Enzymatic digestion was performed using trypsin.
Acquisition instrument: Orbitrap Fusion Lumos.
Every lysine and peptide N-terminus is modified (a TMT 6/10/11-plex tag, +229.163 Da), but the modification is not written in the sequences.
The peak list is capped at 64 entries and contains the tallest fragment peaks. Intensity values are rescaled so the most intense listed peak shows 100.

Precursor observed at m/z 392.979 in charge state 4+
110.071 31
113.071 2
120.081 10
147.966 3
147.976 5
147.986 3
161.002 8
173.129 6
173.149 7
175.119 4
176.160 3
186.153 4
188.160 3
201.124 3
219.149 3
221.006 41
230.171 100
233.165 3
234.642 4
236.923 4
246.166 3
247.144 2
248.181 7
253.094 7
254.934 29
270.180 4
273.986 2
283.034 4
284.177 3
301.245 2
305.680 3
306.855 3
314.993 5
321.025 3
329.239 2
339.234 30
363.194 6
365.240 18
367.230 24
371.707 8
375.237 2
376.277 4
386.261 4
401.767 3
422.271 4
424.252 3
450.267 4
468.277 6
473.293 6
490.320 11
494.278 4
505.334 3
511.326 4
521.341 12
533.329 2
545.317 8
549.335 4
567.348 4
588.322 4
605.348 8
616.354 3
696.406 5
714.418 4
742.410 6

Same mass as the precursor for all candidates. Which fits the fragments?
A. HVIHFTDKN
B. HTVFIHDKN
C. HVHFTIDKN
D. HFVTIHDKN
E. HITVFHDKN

The answer is HTVFIHDKN, option B.

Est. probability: 99%
Matched peaks:
* 490.320 = y2
* 605.348 = y3
* 742.410 = y4
* 371.707 = y4 2+
* 367.230 = b1
* 468.277 = b2
* 234.642 = b2 2+
* 567.348 = b3
* 284.177 = b3 2+
* 714.418 = b4
* 473.293 = y2-NH3
* 588.322 = y3-NH3
* 363.194 = y4-NH3 2+
* 450.267 = b2-H2O
* 549.335 = b3-H2O
* 696.406 = b4-H2O
* 339.234 = a1
* 110.071 = imm(H)
* 120.081 = imm(F)
* 230.171 = intact tag